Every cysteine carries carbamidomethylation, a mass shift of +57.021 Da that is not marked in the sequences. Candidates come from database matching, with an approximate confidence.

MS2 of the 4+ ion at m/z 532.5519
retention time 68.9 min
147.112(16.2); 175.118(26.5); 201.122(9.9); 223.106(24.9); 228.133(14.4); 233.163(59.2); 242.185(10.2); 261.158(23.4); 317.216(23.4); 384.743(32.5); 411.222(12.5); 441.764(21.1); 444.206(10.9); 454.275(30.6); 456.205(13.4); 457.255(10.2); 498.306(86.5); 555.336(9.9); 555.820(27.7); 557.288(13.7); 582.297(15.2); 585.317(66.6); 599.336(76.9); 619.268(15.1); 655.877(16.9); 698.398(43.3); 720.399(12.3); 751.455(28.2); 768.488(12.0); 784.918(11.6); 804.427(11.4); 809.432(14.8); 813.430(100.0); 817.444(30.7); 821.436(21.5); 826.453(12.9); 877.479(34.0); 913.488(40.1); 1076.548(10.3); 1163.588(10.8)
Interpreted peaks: 175.118: y1 +R, 384.743: y6++, 441.764: y7++ +N, 498.306: y8++ +L, 555.820: y9++ +D, 599.336: y10++ +S, 655.877: y11++ +I, 720.399: y12++ +E, 784.918: y13++ +E, 813.430: y14++ +G, 877.479: y15++ +K, 585.317: y15+++, 261.158: b2 +IF, 817.444: b7, 555.336: y4-NH3, 751.455: y6-NH3, 804.427: y14-H2O++, 457.255: b8-NH3++, 233.163: a2, 201.122: int(IS), 228.133: int(LN), 242.185: int(IK), 444.206: int(KGEE)
Putative peptide: IFIKGEEISDLNPVQLRR, probability 0.99
PTMs: none
Explained intensity: 69%
Bonds covered: 12 of 17
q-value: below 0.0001
Taxon: Streptococcus mutans
Order not fixed by the main ion series: I1-F2, P13-R17

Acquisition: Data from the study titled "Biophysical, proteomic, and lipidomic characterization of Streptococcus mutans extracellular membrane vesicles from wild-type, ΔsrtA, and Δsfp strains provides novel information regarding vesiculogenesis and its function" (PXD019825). organism=Streptococcus mutans serotype C. Conditions of this sample: material: cytoplasmic membrane; medium: Terleckyj defined medium; genotype: wild type. Proteolysis: trypsin. The mass spectrometer was Q Exactive HF.